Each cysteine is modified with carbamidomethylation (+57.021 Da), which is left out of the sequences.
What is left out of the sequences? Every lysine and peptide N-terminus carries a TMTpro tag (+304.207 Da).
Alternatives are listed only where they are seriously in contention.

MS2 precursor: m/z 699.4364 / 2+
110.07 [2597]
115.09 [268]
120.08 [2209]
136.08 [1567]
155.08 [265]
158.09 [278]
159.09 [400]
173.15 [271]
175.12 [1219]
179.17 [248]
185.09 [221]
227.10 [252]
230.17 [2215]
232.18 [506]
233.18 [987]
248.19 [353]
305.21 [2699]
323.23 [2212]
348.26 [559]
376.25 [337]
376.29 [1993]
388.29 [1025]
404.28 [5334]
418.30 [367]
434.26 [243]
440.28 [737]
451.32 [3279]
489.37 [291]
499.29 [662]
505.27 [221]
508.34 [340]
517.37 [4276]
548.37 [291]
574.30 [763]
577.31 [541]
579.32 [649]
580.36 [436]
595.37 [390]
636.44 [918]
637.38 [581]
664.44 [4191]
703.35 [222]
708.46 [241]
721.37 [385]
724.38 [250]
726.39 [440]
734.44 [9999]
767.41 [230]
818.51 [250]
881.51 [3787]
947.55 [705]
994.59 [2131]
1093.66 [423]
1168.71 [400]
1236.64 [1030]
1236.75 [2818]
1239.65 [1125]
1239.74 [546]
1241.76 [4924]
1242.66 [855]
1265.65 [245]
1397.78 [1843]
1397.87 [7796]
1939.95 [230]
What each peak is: 451.32: y1 +K; 580.36: y2 +E; 637.38: y3 +G; 734.44: y4 +P; 881.51: y5 +F; 994.59: y6 +I; 404.28: b1 +V; 517.37: b2 +I; 664.44: b3 +F; 818.51: b5 +PG; 947.55: b6 +E; 376.29: a1; 489.37: a2; 636.44: a3; 1397.87: parent; 155.08: int. PG; 120.08: F immonium; 305.21: cleaved tag
Candidates, best first:
1. VIFPGEK [99%]
Molecular formula: C54[13C]14H110N10[15N]4O16 | Precursor error: +0.5 ppm | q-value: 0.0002 | Observed mass: 1396.858 Da | Order not shown by the fragments: none

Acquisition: Taxonomy: Rattus norvegicus. Experimental condition: material: hippocampus; time: young adult (8 weeks old at start); tmt mix: ethanol gavage and water gavage rats; fraction: 14. Proteolytic enzyme: trypsin. The spectra were recorded on Q Exactive HF.